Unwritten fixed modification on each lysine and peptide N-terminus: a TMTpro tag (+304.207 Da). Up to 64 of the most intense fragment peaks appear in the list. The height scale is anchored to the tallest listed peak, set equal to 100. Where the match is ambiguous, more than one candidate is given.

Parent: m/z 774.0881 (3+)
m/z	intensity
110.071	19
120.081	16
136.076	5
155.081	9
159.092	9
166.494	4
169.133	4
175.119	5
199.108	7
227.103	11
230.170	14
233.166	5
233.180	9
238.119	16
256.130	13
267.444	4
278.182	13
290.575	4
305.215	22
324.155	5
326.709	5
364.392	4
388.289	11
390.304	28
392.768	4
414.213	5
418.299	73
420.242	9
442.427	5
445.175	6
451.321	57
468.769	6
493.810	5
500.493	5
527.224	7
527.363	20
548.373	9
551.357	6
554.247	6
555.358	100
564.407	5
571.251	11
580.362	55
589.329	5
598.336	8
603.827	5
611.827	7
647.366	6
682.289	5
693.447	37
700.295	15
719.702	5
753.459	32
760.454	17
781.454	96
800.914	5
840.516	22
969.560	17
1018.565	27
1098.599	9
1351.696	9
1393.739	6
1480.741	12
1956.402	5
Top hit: IHPEPGTWEEFLEK - near certain
Mods: only the fixed ones | Elemental formula: C96[13C]14H164N20[15N]4O30 | Precursor mass error: +1.2 ppm | Share of listed intensity explained: 79% | Backbone bonds with an ion: 10 of 13 | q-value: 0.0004 | Source protein: Sulfotransferase 1 family member D1 (Sult1d1, Q3UZZ6) | Observed mass: 2319.242 Da | Order not shown by the fragments: P5-W8
Peak identities: imm. H (110.071), imm. F (120.081), int. PG (155.081), imm. W (159.092), int. PE-CO (199.108), int. PE (227.103), int. PGT-H2O (238.119), int. PGT (256.130), b2++ (278.182), whole tag (305.215), int. PEP (324.155), b3++ (326.709), a1+ (390.304), b1+ (418.299), int. WEE (445.175), y1+ (451.321), a2+ (527.363), b2+ (555.358), int. PGTWE (571.251), y2+ (580.362), b8++ (611.827), y3+ (693.447), int. PGTWEE (700.295), a4+ (753.459), b4+ (781.454), y4+ (840.516), y5+ (969.560), b7-H2O+ (1018.565), y6+ (1098.599), b9+ (1351.696), b10+ (1480.741)

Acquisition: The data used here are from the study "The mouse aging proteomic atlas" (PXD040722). Source species: Mus musculus. Digestion: trypsin. Instrument: Orbitrap Fusion Lumos.